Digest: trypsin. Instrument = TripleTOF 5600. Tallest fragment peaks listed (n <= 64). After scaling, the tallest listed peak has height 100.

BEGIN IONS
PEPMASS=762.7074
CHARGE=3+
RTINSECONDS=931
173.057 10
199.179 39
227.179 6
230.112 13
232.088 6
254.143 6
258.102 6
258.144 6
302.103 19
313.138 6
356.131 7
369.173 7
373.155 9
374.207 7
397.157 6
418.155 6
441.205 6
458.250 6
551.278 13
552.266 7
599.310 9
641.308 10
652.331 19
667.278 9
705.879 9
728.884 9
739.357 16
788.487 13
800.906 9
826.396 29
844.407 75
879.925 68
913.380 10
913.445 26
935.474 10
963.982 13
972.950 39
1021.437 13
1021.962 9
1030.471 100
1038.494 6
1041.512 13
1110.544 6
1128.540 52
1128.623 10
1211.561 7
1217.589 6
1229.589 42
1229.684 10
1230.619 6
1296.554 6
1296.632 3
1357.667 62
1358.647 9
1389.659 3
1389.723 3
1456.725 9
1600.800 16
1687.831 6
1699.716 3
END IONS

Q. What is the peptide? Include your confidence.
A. LLDGEASGSVQTSKSSSTSSTTR - secure

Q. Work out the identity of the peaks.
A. 551.278 -> y5, 652.331 -> y6, 739.357 -> y7, 826.396 -> y8, 1041.512 -> y10, 1128.540 -> y11, 1229.589 -> y12, 1357.667 -> y13, 1456.725 -> y14, 1600.800 -> y16, 800.906 -> y16++, 1687.831 -> y17, 844.407 -> y17++, 879.925 -> y18++, 972.950 -> y20++, 1030.471 -> y21++, 227.179 -> b2, 599.310 -> b6, 1110.544 -> y11-H2O, 1021.962 -> y21-NH3++, 199.179 -> a2, 173.057 -> int DG, 230.112 -> int QT

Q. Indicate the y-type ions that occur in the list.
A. y5, y6, y7, y8, y10, y11, y12, y13, y14, y16, y17, y18, y20 and y21.

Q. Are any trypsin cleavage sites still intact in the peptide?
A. 1, located after K14.